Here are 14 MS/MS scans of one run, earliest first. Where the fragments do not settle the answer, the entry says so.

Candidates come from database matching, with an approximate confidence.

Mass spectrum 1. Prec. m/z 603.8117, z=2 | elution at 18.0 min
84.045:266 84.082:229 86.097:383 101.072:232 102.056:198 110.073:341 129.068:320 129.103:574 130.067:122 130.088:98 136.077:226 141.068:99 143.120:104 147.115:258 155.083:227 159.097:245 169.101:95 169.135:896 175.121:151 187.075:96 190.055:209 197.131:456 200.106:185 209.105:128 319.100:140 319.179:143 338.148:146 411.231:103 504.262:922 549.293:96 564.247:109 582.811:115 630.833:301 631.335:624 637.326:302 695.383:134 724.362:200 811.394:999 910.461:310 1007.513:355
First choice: AGAPVSSPEYTK
Confidence: very high
Other contenders: none close
Molecular formula: C53H83N13O19
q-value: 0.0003
Source protein: Ubiquitin-conjugating enzyme E2 K (UBE2K, P61086)
Observed mass: 1205.609 Da
Specificity: one end was not made by the enzyme
Ion assignments:
84.045 266 immonium E-H2O
84.082 229 immonium K-NH3
86.097 383 unknown
101.072 232 a2+
102.056 198 immonium E
110.073 341 unknown
129.068 320 b2+
129.103 574 y1-H2O+
130.067 122 unknown
130.088 98 y1-NH3+
136.077 226 immonium Y
141.068 99 unknown
143.120 104 unknown
147.115 258 y1+
155.083 227 unknown
159.097 245 unknown
169.101 95 internal AP
169.135 896 internal PV-CO
175.121 151 unknown
187.075 96 unknown
190.055 209 unknown
197.131 456 internal PV
200.106 185 b3+
209.105 128 unknown
319.100 140 unknown
319.179 143 unknown
338.148 146 unknown
411.231 103 y3+
504.262 922 y9++
549.293 96 unknown
564.247 109 unknown
582.811 115 unknown
630.833 301 unknown
631.335 624 unknown
637.326 302 y5+
695.383 134 unknown
724.362 200 y6+
811.394 999 y7+
910.461 310 y8+
1007.513 355 y9+

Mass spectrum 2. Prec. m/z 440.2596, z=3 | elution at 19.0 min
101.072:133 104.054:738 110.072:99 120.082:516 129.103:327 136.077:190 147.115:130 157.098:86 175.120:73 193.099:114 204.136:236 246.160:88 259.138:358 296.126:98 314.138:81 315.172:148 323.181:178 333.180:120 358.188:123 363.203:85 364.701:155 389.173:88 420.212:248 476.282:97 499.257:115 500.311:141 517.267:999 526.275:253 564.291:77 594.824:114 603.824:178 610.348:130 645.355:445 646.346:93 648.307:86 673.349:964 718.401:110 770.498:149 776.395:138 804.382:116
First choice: VGYTQTLRPGVK
Confidence: low
Other contenders: none close
Observed mass: 1317.757 Da
Ion assignments:
101.072 133 immonium Q
104.054 738 unknown
110.072 99 unknown
120.082 516 unknown
129.103 327 a2+
136.077 190 immonium Y
147.115 130 y1+
157.098 86 b2+
175.120 73 unknown
193.099 114 unknown
204.136 236 unknown
246.160 88 unknown
259.138 358 unknown
296.126 98 unknown
314.138 81 unknown
315.172 148 unknown
323.181 178 unknown
333.180 120 unknown
358.188 123 unknown
363.203 85 unknown
364.701 155 unknown
389.173 88 unknown
420.212 248 unknown
476.282 97 unknown
499.257 115 unknown
500.311 141 unknown
517.267 999 unknown
526.275 253 unknown
564.291 77 unknown
594.824 114 unknown
603.824 178 unknown
610.348 130 y11++
645.355 445 unknown
646.346 93 unknown
648.307 86 unknown
673.349 964 unknown
718.401 110 unknown
770.498 149 y7+
776.395 138 unknown
804.382 116 unknown

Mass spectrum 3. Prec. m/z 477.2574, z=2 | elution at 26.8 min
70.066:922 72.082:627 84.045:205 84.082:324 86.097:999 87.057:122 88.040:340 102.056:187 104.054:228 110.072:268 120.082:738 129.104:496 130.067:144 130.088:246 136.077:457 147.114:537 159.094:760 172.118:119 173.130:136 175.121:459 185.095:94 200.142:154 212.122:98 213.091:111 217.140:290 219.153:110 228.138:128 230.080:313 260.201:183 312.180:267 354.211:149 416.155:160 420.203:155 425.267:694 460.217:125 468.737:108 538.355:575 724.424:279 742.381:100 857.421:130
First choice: DNWILHR
Confidence: very high
Other contenders: none close
Molecular formula: C43H64N14O11
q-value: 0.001
Observed mass: 952.500 Da
Specificity: one end was not made by the enzyme
Ion assignments:
70.066 922 unknown
72.082 627 unknown
84.045 205 unknown
84.082 324 unknown
86.097 999 immonium L/I
87.057 122 immonium N
88.040 340 a1+
102.056 187 unknown
104.054 228 unknown
110.072 268 immonium H
120.082 738 unknown
129.104 496 unknown
130.067 144 unknown
130.088 246 unknown
136.077 457 unknown
147.114 537 unknown
159.094 760 immonium W
172.118 119 unknown
173.130 136 unknown
175.121 459 y1+
185.095 94 unknown
200.142 154 unknown
212.122 98 unknown
213.091 111 unknown
217.140 290 unknown
219.153 110 unknown
228.138 128 unknown
230.080 313 b2+
260.201 183 unknown
312.180 267 y2+
354.211 149 y5-NH3++
416.155 160 b3+
420.203 155 unknown
425.267 694 y3+
460.217 125 unknown
468.737 108 prec-NH3++
538.355 575 y4+
724.424 279 y5+
742.381 100 unknown
857.421 130 unknown

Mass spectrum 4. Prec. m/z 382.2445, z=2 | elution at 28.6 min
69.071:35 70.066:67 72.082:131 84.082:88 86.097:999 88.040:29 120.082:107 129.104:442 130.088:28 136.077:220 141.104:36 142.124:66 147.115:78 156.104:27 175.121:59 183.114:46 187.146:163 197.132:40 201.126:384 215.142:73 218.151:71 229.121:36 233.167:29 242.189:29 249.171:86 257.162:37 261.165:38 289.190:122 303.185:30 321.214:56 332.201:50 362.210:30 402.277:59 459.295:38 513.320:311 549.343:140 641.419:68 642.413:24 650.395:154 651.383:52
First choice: ITFIAAK
Confidence: very high
Other contenders: none close
Molecular formula: C37H62N8O9
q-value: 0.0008
Observed mass: 762.474 Da
Specificity: one end was not made by the enzyme
Ion assignments:
69.071 35 unknown
70.066 67 unknown
72.082 131 unknown
84.082 88 immonium K-NH3
86.097 999 immonium L/I
88.040 29 unknown
120.082 107 immonium F
129.104 442 y1-H2O+
130.088 28 y1-NH3+
136.077 220 unknown
141.104 36 unknown
142.124 66 unknown
147.115 78 y1+
156.104 27 unknown
175.121 59 unknown
183.114 46 unknown
187.146 163 a2+
197.132 40 b2-H2O+
201.126 384 y2-NH3+
215.142 73 b2+
218.151 71 y2+
229.121 36 unknown
233.167 29 internal FI-CO
242.189 29 unknown
249.171 86 unknown
257.162 37 unknown
261.165 38 internal FI
289.190 122 y3+
303.185 30 unknown
321.214 56 unknown
332.201 50 internal FIA
362.210 30 b3+
402.277 59 y4+
459.295 38 unknown
513.320 311 unknown
549.343 140 y5+
641.419 68 unknown
642.413 24 unknown
650.395 154 y6+
651.383 52 unknown

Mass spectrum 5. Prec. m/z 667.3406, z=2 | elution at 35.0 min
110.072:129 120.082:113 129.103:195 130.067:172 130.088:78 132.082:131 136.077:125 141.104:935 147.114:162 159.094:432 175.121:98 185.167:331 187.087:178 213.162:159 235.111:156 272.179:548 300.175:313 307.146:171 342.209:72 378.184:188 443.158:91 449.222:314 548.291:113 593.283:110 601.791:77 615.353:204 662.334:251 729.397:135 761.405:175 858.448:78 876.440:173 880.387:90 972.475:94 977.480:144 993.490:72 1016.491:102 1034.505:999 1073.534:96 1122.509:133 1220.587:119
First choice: IWGTDVNVAAC(cam)K
Confidence: very high
Other contenders: none close
Molecular formula: C58H92N16O18S
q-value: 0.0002
Source protein: DNA replication licensing factor MCM4 (MCM4, P33991)
Observed mass: 1332.667 Da
Specificity: one end was not made by the enzyme
Ion assignments:
110.072 129 unknown
120.082 113 unknown
129.103 195 y1-H2O+
130.067 172 unknown
130.088 78 y1-NH3+
132.082 131 unknown
136.077 125 unknown
141.104 935 unknown
147.114 162 y1+
159.094 432 immonium W
175.121 98 unknown
185.167 331 unknown
187.087 178 unknown
213.162 159 unknown
235.111 156 unknown
272.179 548 a2+
300.175 313 b2+
307.146 171 y2+
342.209 72 unknown
378.184 188 y3+
443.158 91 unknown
449.222 314 y4+
548.291 113 y5+
593.283 110 unknown
601.791 77 y11-H2O++
615.353 204 unknown
662.334 251 y6+
729.397 135 unknown
761.405 175 y7+
858.448 78 unknown
876.440 173 y8+
880.387 90 unknown
972.475 94 unknown
977.480 144 y9+
993.490 72 unknown
1016.491 102 y10-H2O+
1034.505 999 y10+
1073.534 96 unknown
1122.509 133 unknown
1220.587 119 y11+

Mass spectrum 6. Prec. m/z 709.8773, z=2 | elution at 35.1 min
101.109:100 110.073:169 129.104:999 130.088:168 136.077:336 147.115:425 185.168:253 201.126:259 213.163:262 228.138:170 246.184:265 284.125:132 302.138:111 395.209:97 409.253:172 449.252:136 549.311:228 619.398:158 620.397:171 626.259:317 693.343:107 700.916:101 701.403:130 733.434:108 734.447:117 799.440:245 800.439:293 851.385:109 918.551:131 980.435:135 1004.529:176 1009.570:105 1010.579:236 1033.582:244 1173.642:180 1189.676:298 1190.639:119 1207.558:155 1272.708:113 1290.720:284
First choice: ETAINNLNPAFSK
Confidence: moderate
Other contenders: none close
Observed mass: 1417.740 Da
Ion assignments:
101.109 100 immonium K
110.073 169 unknown
129.104 999 y1-H2O+
130.088 168 y1-NH3+
136.077 336 unknown
147.115 425 y1+
185.168 253 unknown
201.126 259 unknown
213.163 262 unknown
228.138 170 unknown
246.184 265 unknown
284.125 132 b3-H2O+
302.138 111 b3+
395.209 97 unknown
409.253 172 unknown
449.252 136 unknown
549.311 228 y5+
619.398 158 unknown
620.397 171 unknown
626.259 317 unknown
693.343 107 unknown
700.916 101 unknown
701.403 130 unknown
733.434 108 unknown
734.447 117 unknown
799.440 245 unknown
800.439 293 unknown
851.385 109 unknown
918.551 131 unknown
980.435 135 unknown
1004.529 176 y9+
1009.570 105 unknown
1010.579 236 unknown
1033.582 244 unknown
1173.642 180 unknown
1189.676 298 unknown
1190.639 119 unknown
1207.558 155 unknown
1272.708 113 unknown
1290.720 284 unknown

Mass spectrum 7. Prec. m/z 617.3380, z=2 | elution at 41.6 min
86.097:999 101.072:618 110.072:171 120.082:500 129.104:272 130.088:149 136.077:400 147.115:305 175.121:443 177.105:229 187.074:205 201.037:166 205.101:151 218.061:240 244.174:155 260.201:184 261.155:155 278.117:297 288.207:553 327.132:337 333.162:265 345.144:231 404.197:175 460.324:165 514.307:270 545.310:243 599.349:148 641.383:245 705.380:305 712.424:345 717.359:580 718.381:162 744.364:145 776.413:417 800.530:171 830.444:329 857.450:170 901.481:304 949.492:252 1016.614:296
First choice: GC(cam)SEQVLTVLK
Confidence: moderate
Other contenders: none close
Observed mass: 1232.661 Da
Ion assignments:
86.097 999 immonium L/I
101.072 618 immonium Q
110.072 171 unknown
120.082 500 unknown
129.104 272 y1-H2O+
130.088 149 y1-NH3+
136.077 400 unknown
147.115 305 y1+
175.121 443 unknown
177.105 229 unknown
187.074 205 unknown
201.037 166 unknown
205.101 151 unknown
218.061 240 b2+
244.174 155 unknown
260.201 184 y2+
261.155 155 unknown
278.117 297 unknown
288.207 553 unknown
327.132 337 unknown
333.162 265 unknown
345.144 231 unknown
404.197 175 unknown
460.324 165 y4+
514.307 270 unknown
545.310 243 unknown
599.349 148 unknown
641.383 245 unknown
705.380 305 unknown
712.424 345 unknown
717.359 580 unknown
718.381 162 unknown
744.364 145 unknown
776.413 417 unknown
800.530 171 y7+
830.444 329 unknown
857.450 170 unknown
901.481 304 unknown
949.492 252 unknown
1016.614 296 y9+

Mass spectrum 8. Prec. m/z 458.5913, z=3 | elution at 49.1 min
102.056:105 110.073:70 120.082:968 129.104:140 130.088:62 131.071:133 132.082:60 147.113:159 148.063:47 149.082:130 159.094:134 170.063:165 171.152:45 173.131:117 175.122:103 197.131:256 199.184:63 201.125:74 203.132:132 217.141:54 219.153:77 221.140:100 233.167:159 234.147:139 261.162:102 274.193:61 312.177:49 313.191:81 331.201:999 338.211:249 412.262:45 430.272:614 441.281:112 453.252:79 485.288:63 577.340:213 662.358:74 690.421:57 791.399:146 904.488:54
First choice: WGLLIEETEKR
Confidence: moderate
Other contenders: SIQLDGLVWGASK (very low)
Another sequence also explains some of the peaks.
Observed mass: 1372.752 Da
Ion assignments for the first candidate:
102.056 105 immonium E
110.073 70 unknown
120.082 968 unknown
129.104 140 unknown
130.088 62 unknown
131.071 133 unknown
132.082 60 unknown
147.113 159 unknown
148.063 47 unknown
149.082 130 unknown
159.094 134 immonium W
170.063 165 unknown
171.152 45 unknown
173.131 117 unknown
175.122 103 y1+
197.131 256 unknown
199.184 63 unknown
201.125 74 unknown
203.132 132 unknown
217.141 54 unknown
219.153 77 unknown
221.140 100 unknown
233.167 159 unknown
234.147 139 unknown
261.162 102 unknown
274.193 61 unknown
312.177 49 unknown
313.191 81 unknown
331.201 999 unknown
338.211 249 unknown
412.262 45 unknown
430.272 614 unknown
441.281 112 unknown
453.252 79 unknown
485.288 63 unknown
577.340 213 unknown
662.358 74 y5+
690.421 57 unknown
791.399 146 y6+
904.488 54 y7+

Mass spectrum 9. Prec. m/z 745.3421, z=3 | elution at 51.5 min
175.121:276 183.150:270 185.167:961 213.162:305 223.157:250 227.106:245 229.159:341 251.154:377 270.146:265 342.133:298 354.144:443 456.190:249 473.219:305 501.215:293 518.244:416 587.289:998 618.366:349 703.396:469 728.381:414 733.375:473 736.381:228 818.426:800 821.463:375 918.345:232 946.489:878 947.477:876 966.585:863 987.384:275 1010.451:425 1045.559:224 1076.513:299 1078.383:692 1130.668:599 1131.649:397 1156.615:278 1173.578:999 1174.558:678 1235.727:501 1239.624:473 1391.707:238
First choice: VYHENC(cam)DC(cam)PLQDSAAWLR
Confidence: high
Other contenders: none close
Molecular formula: C95H140N28O31S2
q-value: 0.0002
Source protein: Protein O-glucosyltransferase 2 (POGLUT2, Q6UW63)
Observed mass: 2233.004 Da
Specificity: one end was not made by the enzyme
Ion assignments:
175.121 276 y1+
183.150 270 unknown
185.167 961 unknown
213.162 305 unknown
223.157 250 unknown
227.106 245 unknown
229.159 341 unknown
251.154 377 unknown
270.146 265 unknown
342.133 298 unknown
354.144 443 unknown
456.190 249 unknown
473.219 305 unknown
501.215 293 unknown
518.244 416 unknown
587.289 998 unknown
618.366 349 unknown
703.396 469 y6+
728.381 414 unknown
733.375 473 unknown
736.381 228 unknown
818.426 800 y7+
821.463 375 unknown
918.345 232 b7+
946.489 878 y8+
947.477 876 unknown
966.585 863 unknown
987.384 275 unknown
1010.451 425 unknown
1045.559 224 unknown
1076.513 299 unknown
1078.383 692 b8+
1130.668 599 unknown
1131.649 397 unknown
1156.615 278 y10+
1173.578 999 unknown
1174.558 678 unknown
1235.727 501 unknown
1239.624 473 unknown
1391.707 238 unknown

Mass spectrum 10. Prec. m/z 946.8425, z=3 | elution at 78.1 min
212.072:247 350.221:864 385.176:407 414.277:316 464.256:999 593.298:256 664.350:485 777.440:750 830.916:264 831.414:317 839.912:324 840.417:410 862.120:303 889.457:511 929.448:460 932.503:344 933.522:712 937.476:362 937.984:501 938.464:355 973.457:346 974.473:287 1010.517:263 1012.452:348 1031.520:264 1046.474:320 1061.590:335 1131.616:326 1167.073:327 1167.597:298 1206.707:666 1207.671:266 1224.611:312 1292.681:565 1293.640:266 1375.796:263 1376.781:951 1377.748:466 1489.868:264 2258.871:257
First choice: VIHLSNLPHSGYSDSAVLK(carb)LAEPYGK
Confidence: very low
Other contenders: none close
Observed mass: 2837.506 Da
Ion assignments:
212.072 247 unknown
350.221 864 b3+
385.176 407 unknown
414.277 316 unknown
464.256 999 y4+
593.298 256 y5+
664.350 485 unknown
777.440 750 unknown
830.916 264 b16-H2O++
831.414 317 b16-NH3++
839.912 324 b16++
840.417 410 b16++ isotope
862.120 303 unknown
889.457 511 b17++
929.448 460 unknown
932.503 344 unknown
933.522 712 unknown
937.476 362 b18-NH3++
937.984 501 b18-NH3++ isotope
938.464 355 unknown
973.457 346 unknown
974.473 287 y18-NH3++
1010.517 263 unknown
1012.452 348 unknown
1031.520 264 b19++
1046.474 320 unknown
1061.590 335 y9+
1131.616 326 unknown
1167.073 327 unknown
1167.597 298 unknown
1206.707 666 unknown
1207.671 266 unknown
1224.611 312 unknown
1292.681 565 unknown
1293.640 266 unknown
1375.796 263 unknown
1376.781 951 unknown
1377.748 466 unknown
1489.868 264 unknown
2258.871 257 unknown

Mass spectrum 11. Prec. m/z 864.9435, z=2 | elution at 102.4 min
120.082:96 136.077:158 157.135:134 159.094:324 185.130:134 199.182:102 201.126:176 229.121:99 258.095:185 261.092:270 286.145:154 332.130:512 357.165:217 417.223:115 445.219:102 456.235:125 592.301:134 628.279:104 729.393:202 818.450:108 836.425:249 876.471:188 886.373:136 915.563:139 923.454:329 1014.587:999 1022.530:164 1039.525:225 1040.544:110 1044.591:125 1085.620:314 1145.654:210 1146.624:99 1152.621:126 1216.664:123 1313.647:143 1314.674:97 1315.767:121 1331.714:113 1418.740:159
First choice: GIDYQLYFPITQDR
Confidence: high
Other contenders: none close
Molecular formula: C80H117N19O24
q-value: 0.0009
Source protein: Small ribosomal subunit protein uS9m (MRPS9, P82933)
Observed mass: 1727.872 Da
Specificity: one end was not made by the enzyme
Ion assignments:
120.082 96 immonium F
136.077 158 immonium Y
157.135 134 unknown
159.094 324 unknown
185.130 134 unknown
199.182 102 unknown
201.126 176 unknown
229.121 99 unknown
258.095 185 unknown
261.092 270 unknown
286.145 154 b3+
332.130 512 unknown
357.165 217 unknown
417.223 115 unknown
445.219 102 unknown
456.235 125 unknown
592.301 134 unknown
628.279 104 unknown
729.393 202 y6+
818.450 108 unknown
836.425 249 y13++
876.471 188 y7+
886.373 136 unknown
915.563 139 unknown
923.454 329 unknown
1014.587 999 unknown
1022.530 164 unknown
1039.525 225 y8+
1040.544 110 unknown
1044.591 125 unknown
1085.620 314 unknown
1145.654 210 unknown
1146.624 99 unknown
1152.621 126 y9+
1216.664 123 unknown
1313.647 143 unknown
1314.674 97 unknown
1315.767 121 unknown
1331.714 113 unknown
1418.740 159 unknown

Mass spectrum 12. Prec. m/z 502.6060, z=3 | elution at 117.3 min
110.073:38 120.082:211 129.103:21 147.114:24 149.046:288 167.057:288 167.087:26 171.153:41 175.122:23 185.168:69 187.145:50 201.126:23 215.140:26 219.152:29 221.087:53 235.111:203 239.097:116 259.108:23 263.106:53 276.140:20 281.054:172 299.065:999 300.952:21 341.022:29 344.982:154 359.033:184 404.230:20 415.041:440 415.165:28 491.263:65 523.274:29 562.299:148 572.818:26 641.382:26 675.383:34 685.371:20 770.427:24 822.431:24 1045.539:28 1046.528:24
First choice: DFVVFQEMLLHK
Confidence: moderate
Other contenders: none close
Observed mass: 1504.796 Da
Ion assignments:
110.073 38 immonium H
120.082 211 immonium F
129.103 21 y1-H2O+
147.114 24 y1+
149.046 288 unknown
167.057 288 unknown
167.087 26 unknown
171.153 41 unknown
175.122 23 unknown
185.168 69 unknown
187.145 50 unknown
201.126 23 unknown
215.140 26 unknown
219.152 29 unknown
221.087 53 unknown
235.111 203 a2+
239.097 116 unknown
259.108 23 unknown
263.106 53 b2+
276.140 20 unknown
281.054 172 unknown
299.065 999 unknown
300.952 21 unknown
341.022 29 unknown
344.982 154 unknown
359.033 184 unknown
404.230 20 unknown
415.041 440 unknown
415.165 28 unknown
491.263 65 unknown
523.274 29 y8++
562.299 148 unknown
572.818 26 y9++
641.382 26 y5+
675.383 34 unknown
685.371 20 unknown
770.427 24 y6+
822.431 24 unknown
1045.539 28 y8+
1046.528 24 unknown

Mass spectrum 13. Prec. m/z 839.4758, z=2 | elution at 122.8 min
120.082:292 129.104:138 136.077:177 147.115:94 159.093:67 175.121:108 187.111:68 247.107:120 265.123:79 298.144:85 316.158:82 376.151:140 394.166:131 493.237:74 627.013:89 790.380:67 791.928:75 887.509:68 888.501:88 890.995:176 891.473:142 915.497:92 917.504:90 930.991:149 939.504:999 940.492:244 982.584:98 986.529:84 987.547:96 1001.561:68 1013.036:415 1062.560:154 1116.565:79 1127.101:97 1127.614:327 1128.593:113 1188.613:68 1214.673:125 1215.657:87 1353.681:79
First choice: KPVTDFFLQLVDAGK
Confidence: low
Other contenders: none close
Observed mass: 1676.937 Da
Ion assignments:
120.082 292 immonium F
129.104 138 y1-H2O+
136.077 177 unknown
147.115 94 y1+
159.093 67 unknown
175.121 108 unknown
187.111 68 y2-NH3+
247.107 120 unknown
265.123 79 unknown
298.144 85 unknown
316.158 82 unknown
376.151 140 unknown
394.166 131 unknown
493.237 74 unknown
627.013 89 unknown
790.380 67 unknown
791.928 75 unknown
887.509 68 unknown
888.501 88 unknown
890.995 176 unknown
891.473 142 unknown
915.497 92 unknown
917.504 90 unknown
930.991 149 unknown
939.504 999 unknown
940.492 244 unknown
982.584 98 unknown
986.529 84 unknown
987.547 96 unknown
1001.561 68 unknown
1013.036 415 unknown
1062.560 154 unknown
1116.565 79 unknown
1127.101 97 unknown
1127.614 327 unknown
1128.593 113 unknown
1188.613 68 unknown
1214.673 125 unknown
1215.657 87 unknown
1353.681 79 y12+

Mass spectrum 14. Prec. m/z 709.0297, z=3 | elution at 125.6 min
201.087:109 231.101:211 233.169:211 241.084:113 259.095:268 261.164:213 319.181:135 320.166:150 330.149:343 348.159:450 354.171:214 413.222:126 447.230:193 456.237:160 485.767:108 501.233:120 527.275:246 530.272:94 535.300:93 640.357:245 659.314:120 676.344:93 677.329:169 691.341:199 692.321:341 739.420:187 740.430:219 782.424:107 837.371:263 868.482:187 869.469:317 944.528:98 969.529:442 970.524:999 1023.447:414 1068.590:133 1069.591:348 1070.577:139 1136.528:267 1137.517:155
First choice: EELFIVSK(carb)LWC(cam)TYHEK
Confidence: very low
Other contenders: none close
Observed mass: 2124.067 Da
Ion assignments:
201.087 109 unknown
231.101 211 a2+
233.169 211 unknown
241.084 113 b2-H2O+
259.095 268 b2+
261.164 213 unknown
319.181 135 unknown
320.166 150 unknown
330.149 343 unknown
348.159 450 unknown
354.171 214 b3-H2O+
413.222 126 y3+
447.230 193 unknown
456.237 160 unknown
485.767 108 unknown
501.233 120 b4-H2O+
527.275 246 unknown
530.272 94 unknown
535.300 93 unknown
640.357 245 unknown
659.314 120 y5-H2O+
676.344 93 unknown
677.329 169 y5+
691.341 199 unknown
692.321 341 unknown
739.420 187 unknown
740.430 219 unknown
782.424 107 unknown
837.371 263 y6+
868.482 187 unknown
869.469 317 unknown
944.528 98 unknown
969.529 442 unknown
970.524 999 unknown
1023.447 414 y7+
1068.590 133 unknown
1069.591 348 unknown
1070.577 139 unknown
1136.528 267 y8+
1137.517 155 unknown

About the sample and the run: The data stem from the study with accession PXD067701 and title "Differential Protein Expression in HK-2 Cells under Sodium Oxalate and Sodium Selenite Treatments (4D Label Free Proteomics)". The sample originates from Homo sapiens. Conditions of this sample: strain: HK-2; material: cells. Protein digestion was performed with trypsin. Acquisition details: instrument Q Exactive, fragmentation HCD.